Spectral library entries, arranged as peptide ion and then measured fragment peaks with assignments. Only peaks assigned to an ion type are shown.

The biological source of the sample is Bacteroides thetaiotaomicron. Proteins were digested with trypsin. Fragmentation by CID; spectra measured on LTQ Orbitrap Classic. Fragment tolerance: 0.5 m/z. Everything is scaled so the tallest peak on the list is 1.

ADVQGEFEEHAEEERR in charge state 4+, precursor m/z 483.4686
187.08 , 0.03 b2+
230.78 , 0.03 y3++
286.16 , 0.03 b3+
396.21 , 0.04 b4-H2O+
414.22 , 0.02 b4+
444.76 , 0.07 y10+++
464.05 , 0.02 y7++
506.82 , 1.00 y12+++
549.52 , 0.34 y13+++
582.55 , 0.53 y14+++
593.00 , 0.02 y9++
620.91 , 0.08 y15+++
666.62 , 0.08 y10++
759.47 , 0.07 y12++
Match confidence: very strong, 99%